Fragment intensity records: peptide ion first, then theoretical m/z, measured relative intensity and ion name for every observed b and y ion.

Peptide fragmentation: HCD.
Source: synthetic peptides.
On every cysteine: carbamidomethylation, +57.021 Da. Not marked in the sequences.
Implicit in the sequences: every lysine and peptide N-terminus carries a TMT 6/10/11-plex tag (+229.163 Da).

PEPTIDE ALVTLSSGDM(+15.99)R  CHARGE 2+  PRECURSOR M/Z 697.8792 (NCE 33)
'175.119' '16' y1
'301.207' '31' b1
'322.154' '62' y2
'414.291' '37' b2
'513.360' '38' b3
'614.407' '26' b4
'668.267' '1' y6
'727.492' '23' b5
'781.351' '7' y7
'814.524' '15' b6
'882.399' '9' y8
'901.556' '5' b7
'958.577' '4' b8
'981.467' '6' y9
'1073.604' '100' b9
'1094.551' '5' y10

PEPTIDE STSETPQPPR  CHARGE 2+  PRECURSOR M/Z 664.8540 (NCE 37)
'175.119' '18' y1
'272.172' '7' y2
'317.202' '21' b1
'369.224' '44' y3
'418.250' '13' b2
'497.283' '2' y4
'505.282' '13' b3
'594.336' '32' y5
'634.325' '69' b4
'695.383' '53' y6
'735.372' '100' b5
'824.426' '11' y7
'832.425' '3' b6
'911.458' '23' y8
'960.484' '94' b7
'1012.506' '33' y9

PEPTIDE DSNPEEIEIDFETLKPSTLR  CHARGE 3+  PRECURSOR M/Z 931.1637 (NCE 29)
'175.119' '20' y1
'288.203' '3' y2
'345.197' '18' b1
'389.251' '2' y3
'432.229' '9' b2
'465.800' '8' y6++
'476.283' '2' y4
'522.342' '7' y7++
'546.272' '48' b3
'572.866' '24' y8++
'573.336' '60' y5
'637.388' '8' y9++
'643.325' '2' b4
'710.922' '100' y10++
'768.435' '11' y11++
'772.367' '20' b5
'824.977' '21' y12++
'889.498' '9' y13++
'901.410' '55' b6
'946.041' '12' y14++
'1010.562' '8' y15++
'1014.494' '24' b7
'1043.677' '11' y7
'1110.078' '55' b15++
'1123.609' '32' y17++
'1143.537' '34' b8
'1144.725' '15' y8
'1180.631' '7' y18++
'1202.120' '3' b17++
'1224.147' '13' y19++
'1252.644' '3' b18++
'1256.621' '9' b9
'1273.768' '15' y9
'1309.186' '17' b19++
'1371.648' '43' b10
'1420.836' '13' y10
'1535.863' '20' y11
'1647.759' '5' b12
'1648.947' '8' y12
'1777.990' '7' y13
'1891.074' '2' y14

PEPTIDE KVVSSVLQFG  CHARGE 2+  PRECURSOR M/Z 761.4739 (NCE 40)
'223.108' '8' y2
'480.318' '100' b5++
'529.852' '58' b6++
'586.394' '22' b7++
'587.428' '13' b1
'650.424' '8' b8++
'686.497' '7' b2
'785.565' '6' b3
'872.597' '6' b4
'959.629' '14' b5
'1058.697' '8' b6
'1171.781' '5' b7

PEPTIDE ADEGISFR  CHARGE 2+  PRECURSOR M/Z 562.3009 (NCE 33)
'175.119' '71' y1
'301.207' '20' b1
'322.187' '9' y2
'409.219' '7' y3
'416.234' '89' b2
'522.303' '2' y4
'545.277' '32' b3
'579.325' '52' y5
'602.298' '55' b4
'708.367' '100' y6
'715.382' '64' b5
'802.414' '69' b6
'823.394' '24' y7
'949.483' '23' b7

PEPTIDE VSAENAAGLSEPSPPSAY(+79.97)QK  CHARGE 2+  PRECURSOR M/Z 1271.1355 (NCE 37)
'329.239' '57' b1
'376.276' '71' y1
'416.271' '42' b2
'487.308' '40' b3
'504.334' '34' y2
'616.350' '60' b4
'730.393' '76' b5
'747.364' '29' y3
'801.430' '75' b6
'818.401' '20' y4
'872.468' '66' b7
'905.433' '38' y5
'906.443' '11' y15++
'929.489' '68' b8
'1002.486' '36' y6
'1042.573' '47' b9
'1099.539' '100' y7
'1129.605' '28' b10
'1186.571' '11' y8
'1258.648' '42' b11
'1283.623' '42' y9
'1442.732' '15' b13
'1499.698' '6' y11
'1740.841' '3' y14